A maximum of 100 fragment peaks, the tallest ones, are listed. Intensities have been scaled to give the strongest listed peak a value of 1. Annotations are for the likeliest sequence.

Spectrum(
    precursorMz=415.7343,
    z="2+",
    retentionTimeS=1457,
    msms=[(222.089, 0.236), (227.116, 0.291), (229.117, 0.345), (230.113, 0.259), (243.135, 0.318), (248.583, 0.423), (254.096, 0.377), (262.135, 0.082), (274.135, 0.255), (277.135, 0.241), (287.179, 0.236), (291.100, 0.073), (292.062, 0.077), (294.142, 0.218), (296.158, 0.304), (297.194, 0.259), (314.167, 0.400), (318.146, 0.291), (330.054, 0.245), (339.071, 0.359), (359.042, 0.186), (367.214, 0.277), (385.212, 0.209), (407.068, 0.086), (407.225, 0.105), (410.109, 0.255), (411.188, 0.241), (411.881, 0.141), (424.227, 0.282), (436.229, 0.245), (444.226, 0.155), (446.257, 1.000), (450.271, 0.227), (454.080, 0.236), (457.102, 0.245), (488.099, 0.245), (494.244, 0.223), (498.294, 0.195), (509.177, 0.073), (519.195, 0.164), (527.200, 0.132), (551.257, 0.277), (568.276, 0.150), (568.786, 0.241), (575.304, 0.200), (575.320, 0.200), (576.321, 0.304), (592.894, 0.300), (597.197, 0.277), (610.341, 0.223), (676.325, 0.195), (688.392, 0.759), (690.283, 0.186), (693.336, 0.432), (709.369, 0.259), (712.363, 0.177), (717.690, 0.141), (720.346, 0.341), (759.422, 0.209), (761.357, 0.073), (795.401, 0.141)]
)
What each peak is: 262.135 y2 +DK, 446.257 y4 +AL, 575.304 y5 +E, 688.392 y6 +L, 759.422 y7 +A, 385.212 b4, 407.225 precursor-17^2
Proposed peptide: AALEALDK (very high)
Modifications: none | Elemental formula: C36H63N9O13 | Monoisotopic mass: 829.4545 Da | Intensity explained: 17% | Backbone bonds with an ion: 5 of 7 | From protein: Glycosyltransferase (CCNA_01068, A0A0H3C787) | Protein positions: 29-36

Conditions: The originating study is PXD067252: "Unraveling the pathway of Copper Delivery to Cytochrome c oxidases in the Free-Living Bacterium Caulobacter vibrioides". The sample was prepared from Caulobacter vibrioides NA1000. Sample details: strain: NA1000; material: whole cells. The peptides result from digestion with trypsin. The instrument in this experiment was timsTOF Pro.